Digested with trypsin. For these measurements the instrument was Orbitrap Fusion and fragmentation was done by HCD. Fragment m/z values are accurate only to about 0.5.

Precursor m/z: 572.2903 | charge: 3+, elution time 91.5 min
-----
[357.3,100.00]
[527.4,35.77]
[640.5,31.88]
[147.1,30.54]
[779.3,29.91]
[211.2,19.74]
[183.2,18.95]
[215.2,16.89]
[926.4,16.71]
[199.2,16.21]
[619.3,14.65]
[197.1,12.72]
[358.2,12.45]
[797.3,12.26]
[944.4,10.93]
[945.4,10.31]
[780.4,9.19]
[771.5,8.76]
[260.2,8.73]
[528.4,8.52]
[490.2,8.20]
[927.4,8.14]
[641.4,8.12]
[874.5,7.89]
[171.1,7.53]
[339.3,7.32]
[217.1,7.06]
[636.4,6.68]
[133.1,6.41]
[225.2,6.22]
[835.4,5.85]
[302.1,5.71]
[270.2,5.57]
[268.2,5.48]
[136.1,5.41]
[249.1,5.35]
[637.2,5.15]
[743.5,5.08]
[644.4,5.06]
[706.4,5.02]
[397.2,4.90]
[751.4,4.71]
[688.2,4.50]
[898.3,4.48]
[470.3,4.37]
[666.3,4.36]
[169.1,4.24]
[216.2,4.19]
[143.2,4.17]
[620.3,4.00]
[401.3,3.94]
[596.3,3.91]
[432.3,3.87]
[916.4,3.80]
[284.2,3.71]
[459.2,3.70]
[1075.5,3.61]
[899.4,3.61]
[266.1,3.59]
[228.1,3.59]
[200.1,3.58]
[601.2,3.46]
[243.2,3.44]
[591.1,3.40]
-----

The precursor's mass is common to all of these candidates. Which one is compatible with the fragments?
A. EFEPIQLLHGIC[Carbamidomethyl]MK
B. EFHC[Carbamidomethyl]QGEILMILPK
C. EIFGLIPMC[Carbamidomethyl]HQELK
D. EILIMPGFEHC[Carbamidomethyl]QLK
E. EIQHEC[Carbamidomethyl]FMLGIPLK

Result: E, EIQHEC[Carbamidomethyl]FMLGIPLK.

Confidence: 99%
Annotation: 147.1 is y(1), 260.2 is y(2), 357.3 is y(3), 470.3 is y(4), 527.4 is y(5), 640.5 is y(6), 771.5 is y(7), 797.3 is b(6), 944.4 is b(7), 1075.5 is b(8), 339.3 is y(3)-H2O, 225.2 is b(2)-H2O, 490.2 is b(4)-H2O, 619.3 is b(5)-H2O, 779.3 is b(6)-H2O, 926.4 is b(7)-H2O, 215.2 is a(2), 358.2 is y(3) 13C, 528.4 is y(5) 13C, 641.4 is y(6) 13C, 780.4 is b(6)-H2O 13C, 927.4 is b(7)-H2O 13C